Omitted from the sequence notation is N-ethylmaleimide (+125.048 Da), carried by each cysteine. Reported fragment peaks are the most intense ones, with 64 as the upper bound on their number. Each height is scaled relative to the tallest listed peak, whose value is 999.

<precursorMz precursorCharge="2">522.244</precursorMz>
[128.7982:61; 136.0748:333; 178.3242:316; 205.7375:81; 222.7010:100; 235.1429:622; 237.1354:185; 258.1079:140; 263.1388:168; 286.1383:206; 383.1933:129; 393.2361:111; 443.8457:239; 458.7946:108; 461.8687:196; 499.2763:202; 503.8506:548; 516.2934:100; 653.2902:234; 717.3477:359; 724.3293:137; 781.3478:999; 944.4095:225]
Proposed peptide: VYGATEM(ox)TR
Match confidence: 99%
Chemical formula: C43H70N12O16S; Theoretical neutral mass: 1042.4753 Da; Bonds covered: 4 of 8; Precursor neutral mass: 1042.473 Da
Assigned peaks: imm(Y) 136.0748, a2 235.1429, b2 263.1388, y5 653.2902, y7-CH4SO 717.3477, y6 724.3293, y7 781.3478, y8 944.4095

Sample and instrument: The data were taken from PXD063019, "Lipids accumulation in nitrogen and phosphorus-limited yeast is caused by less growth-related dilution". The study's record names Yarrowia lipolytica and Rhodotorula toruloides. Proteolysis was carried out with trypsin. Fragmentation: HCD.